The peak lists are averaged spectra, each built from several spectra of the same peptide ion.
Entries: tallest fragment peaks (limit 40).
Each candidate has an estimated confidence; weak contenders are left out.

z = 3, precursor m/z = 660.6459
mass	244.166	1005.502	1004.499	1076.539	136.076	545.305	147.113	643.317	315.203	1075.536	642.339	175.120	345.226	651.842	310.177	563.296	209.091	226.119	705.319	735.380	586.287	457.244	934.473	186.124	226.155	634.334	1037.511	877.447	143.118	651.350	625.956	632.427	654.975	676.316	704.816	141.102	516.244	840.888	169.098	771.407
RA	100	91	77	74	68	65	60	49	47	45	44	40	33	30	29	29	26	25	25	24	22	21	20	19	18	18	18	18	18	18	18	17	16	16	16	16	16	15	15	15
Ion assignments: Y immonium 136.076, y1 147.113, y2 310.177, b2-NH3 226.119, y10^2 isotope 705.319, y4 586.287, y3 457.244, y6 934.473, precursor-NH3^3 654.975, y10^2 704.816, y5 771.407
Ranked matches:
- NKSEITDEEYK[+57.0215]EFYK (45%)
- NKSEITDEEYKE[+57.0215]FYK (20%)
- NK[+57.0215]SEITDEEYKEFYK (15%)
- NKSE[+57.0215]ITDEEYKEFYK (10%)
Source protein: Chaperone protein HtpG (htpG, P0A6Z3)

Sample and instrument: Organism: Escherichia coli. Fragmented by HCD.